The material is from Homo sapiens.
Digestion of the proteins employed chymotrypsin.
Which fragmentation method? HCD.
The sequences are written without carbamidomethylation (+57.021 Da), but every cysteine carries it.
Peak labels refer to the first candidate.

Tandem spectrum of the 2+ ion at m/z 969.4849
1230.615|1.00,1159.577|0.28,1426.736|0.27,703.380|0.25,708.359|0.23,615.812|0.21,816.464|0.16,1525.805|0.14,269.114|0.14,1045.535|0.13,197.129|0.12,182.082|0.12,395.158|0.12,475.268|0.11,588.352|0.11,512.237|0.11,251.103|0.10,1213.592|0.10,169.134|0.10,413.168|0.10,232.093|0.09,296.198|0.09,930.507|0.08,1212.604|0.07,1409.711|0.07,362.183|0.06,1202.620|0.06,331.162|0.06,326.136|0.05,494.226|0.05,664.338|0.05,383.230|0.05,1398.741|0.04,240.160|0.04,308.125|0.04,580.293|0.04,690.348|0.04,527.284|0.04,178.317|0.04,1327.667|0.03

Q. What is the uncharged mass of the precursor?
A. Computed: 1936.955 Da. Method: (m/z − 1.00728) × 2.

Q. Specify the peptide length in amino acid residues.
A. A total of 18 residues.

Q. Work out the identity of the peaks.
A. 182.082 -> y1 +Y, 269.114 -> y2 +S, 326.136 -> y3 +G, 413.168 -> y4 +S, 512.237 -> y5 +V, 708.359 -> y7 +PV, 362.183 -> b3 +[Gln->pyro-Glu]-QIH, 475.268 -> b4 +L, 588.352 -> b5 +L, 703.380 -> b6 +D, 816.464 -> b7 +I, 930.507 -> b8 +N, 1045.535 -> b9 +D, 1159.577 -> b10 +N, 580.293 -> b10²⁺, 1230.615 -> b11 +A, 615.812 -> b11²⁺, 1327.667 -> b12 +P, 664.338 -> b12²⁺, 1426.736 -> b13 +V, 1525.805 -> b14 +V, 251.103 -> y2-H2O, 308.125 -> y3-H2O, 395.158 -> y4-H2O, 494.226 -> y5-H2O, 690.348 -> y7-H2O, 1212.604 -> b11-H2O, 1213.592 -> b11-NH3, 1409.711 -> b13-NH3, 197.129 -> a2, 1202.620 -> a11, 1398.741 -> a13, 232.093 -> int SGS, 296.198 -> int PVV, 331.162 -> int VSGS, 383.230 -> int PVVS, 527.284 -> int PVVSGS

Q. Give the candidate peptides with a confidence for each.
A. [Gln->pyro-Glu]-QIHLLDINDNAPVVSGSY
Probability: 99%

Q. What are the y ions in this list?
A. y1, y2, y3, y4, y5 and y7.

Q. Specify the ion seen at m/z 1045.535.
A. That's b9 at m/z 1045.535, in other words the first 9 residues (QIHLLDIND), charge 1+.

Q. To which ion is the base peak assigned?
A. Peak at m/z 1230.615, assigned b11: the first 11 residues (QIHLLDINDNA), charge 1+.